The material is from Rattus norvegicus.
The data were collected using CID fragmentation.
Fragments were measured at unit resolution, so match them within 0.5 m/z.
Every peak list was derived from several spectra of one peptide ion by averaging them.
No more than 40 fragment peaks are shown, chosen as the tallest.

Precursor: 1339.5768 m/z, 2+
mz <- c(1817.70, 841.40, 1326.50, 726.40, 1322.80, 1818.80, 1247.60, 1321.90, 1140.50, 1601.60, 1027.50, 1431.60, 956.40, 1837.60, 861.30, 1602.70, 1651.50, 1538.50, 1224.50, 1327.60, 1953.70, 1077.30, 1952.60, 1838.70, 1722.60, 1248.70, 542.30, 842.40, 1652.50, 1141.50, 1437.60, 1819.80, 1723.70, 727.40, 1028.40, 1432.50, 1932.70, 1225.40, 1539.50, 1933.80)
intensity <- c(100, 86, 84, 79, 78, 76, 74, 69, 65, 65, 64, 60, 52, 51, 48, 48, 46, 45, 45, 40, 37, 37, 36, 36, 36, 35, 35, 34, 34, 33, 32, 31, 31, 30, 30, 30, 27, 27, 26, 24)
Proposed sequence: GHQYEMDSEFQGELADDLAGFYR (99%)
PTMs: none; Elemental formula: C117H164N30O41S; Cleavages seen: 11 of 22
Fragment ions: 542.30 is y4, 726.40 is y6, 727.40 is y6 isotope, 841.40 is y7, 842.40 is y7 isotope, 861.30 is b7, 956.40 is y8, 1027.50 is y9, 1028.40 is y9 isotope, 1077.30 is b9, 1140.50 is y10, 1141.50 is y10 isotope, 1224.50 is b10, 1225.40 is b10 isotope, 1326.50 is y12, 1327.60 is y12 isotope, 1538.50 is b13, 1539.50 is b13 isotope, 1601.60 is y14, 1602.70 is y14 isotope, 1651.50 is b14, 1652.50 is b14 isotope, 1722.60 is b15, 1723.70 is b15 isotope, 1817.70 is y16, 1818.80 is y16 isotope, 1837.60 is b16, 1838.70 is b16 isotope, 1932.70 is y17, 1933.80 is y17 isotope, 1952.60 is b17, 1953.70 is b17 isotope